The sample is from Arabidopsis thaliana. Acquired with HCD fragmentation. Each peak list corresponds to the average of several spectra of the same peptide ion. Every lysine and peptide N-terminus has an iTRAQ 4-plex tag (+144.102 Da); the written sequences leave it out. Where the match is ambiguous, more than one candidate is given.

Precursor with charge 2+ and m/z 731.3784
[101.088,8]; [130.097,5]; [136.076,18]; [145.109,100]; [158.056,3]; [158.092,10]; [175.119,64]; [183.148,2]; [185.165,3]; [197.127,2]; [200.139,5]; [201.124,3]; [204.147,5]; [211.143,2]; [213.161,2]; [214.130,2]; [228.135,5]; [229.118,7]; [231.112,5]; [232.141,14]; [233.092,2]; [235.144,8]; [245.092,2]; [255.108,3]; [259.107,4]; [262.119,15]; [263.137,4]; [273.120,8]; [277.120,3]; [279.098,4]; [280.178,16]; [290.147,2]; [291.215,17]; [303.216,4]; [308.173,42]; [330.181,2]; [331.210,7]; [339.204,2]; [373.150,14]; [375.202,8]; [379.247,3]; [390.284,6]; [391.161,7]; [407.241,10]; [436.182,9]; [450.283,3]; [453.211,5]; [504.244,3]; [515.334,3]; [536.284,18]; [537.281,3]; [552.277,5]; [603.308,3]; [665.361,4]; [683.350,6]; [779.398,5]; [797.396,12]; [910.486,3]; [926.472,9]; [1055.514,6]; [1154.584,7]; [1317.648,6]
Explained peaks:
* 175.119 = y1+ +R
* 290.147 = y2+ +D
* 453.211 = y3+ +Y
* 552.277 = y4+ +V
* 665.361 = y5+ +L
* 779.398 = y6+ +N
* 926.472 = y7+ +F
* 1055.514 = y8+ +E
* 1154.584 = y9+ +V
* 308.173 = b1+ +Y
* 407.241 = b2+ +V
* 536.284 = b3+ +E
* 683.350 = b4+ +F
* 797.396 = b5+ +N
* 910.486 = b6+ +L
* 158.092 = y1-NH3+
* 273.120 = y2-NH3+
* 436.182 = y3-NH3+
* 280.178 = a1+
* 379.247 = a2+
* 185.165 = internal-LV-CO
* 200.139 = internal-NL-CO
* 201.124 = internal-VE-CO
* 213.161 = internal-LV
* 228.135 = internal-NL
* 229.118 = internal-VE
* 235.144 = internal-VY-CO
* 259.107 = internal-EF-H2O
* 262.119 = internal-FN
* 263.137 = internal-VY
* 277.120 = internal-EF
* 279.098 = internal-YD
* 373.150 = internal-EFN-H2O
* 375.202 = internal-FNL
* 391.161 = internal-EFN
* 504.244 = internal-EFNL
* 136.076 = Imm-Y
* 145.109 = whole tag
* 537.281 = b3+ isotope
Top hit: YVEFNLVYDR
Confidence in the match: high
Mods: only the fixed ones
Formula: C66[13C]3H100N15[15N]O19
Bonds covered: 9 of 9
From protein: Coproporphyrinogen-III oxidase 1, chloroplastic (CPX1, Q9LR75)
Taxon: Arabidopsis thaliana